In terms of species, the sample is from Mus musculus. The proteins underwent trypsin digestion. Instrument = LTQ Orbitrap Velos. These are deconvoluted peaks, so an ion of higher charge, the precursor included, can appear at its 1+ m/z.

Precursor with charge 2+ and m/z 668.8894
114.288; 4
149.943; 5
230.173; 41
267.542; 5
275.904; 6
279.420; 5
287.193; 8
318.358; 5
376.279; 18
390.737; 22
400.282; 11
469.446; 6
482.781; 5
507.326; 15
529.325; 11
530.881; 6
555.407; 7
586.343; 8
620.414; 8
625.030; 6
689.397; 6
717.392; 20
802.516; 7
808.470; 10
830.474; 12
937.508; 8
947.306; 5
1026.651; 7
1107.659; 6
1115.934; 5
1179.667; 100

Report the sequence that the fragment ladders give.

With m/z 668.8894 and charge 2+, the precursor has a neutral mass of 1335.764 Da.

y ions, from the C-terminus, starting at water plus a proton (19.018):
y1 376.279: +357.261 = K(+229.16)
y2 507.326: +131.047 = M
y3 620.414: +113.088 = L/I
y5 808.470: +188.056 = a gap consistent with G + M
y6 937.508: +129.038 = E
Delta (MH+ - last y): 399.26 = a gap consistent with A + V, or G + L/I, after taking off the terminal +229.16

Here is the b series, read from the N-terminus and starting from a proton (1.007):
b1 287.193: +286.186 = G with the terminal +229.16
b2 400.282: +113.089 = L/I
b3 529.325: +129.043 = E
b4 586.343: +57.018 = G
b5 717.392: +131.049 = M
b6 830.474: +113.082 = L/I
From the last b ion up to MH+ less water: 488.29 = a gap consistent with K(+229.16) + M

[+229.1629]-GLEGMIMK[+229.1629] is the matched peptide, and its calculated mass is 1335.766 Da. The ladders do not distinguish L from I.

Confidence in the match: secure, 99%
Fragment annotation: 230.17: intact tag | 717.39: b5 | 376.28: y1 | 507.33: y2 | 830.47: b6 | 400.28: b2 | 529.33: b3 | 808.47: y5 | 937.51: y6 | 620.41: y3 | 586.34: b4 | 287.19: b1 | 689.40: a5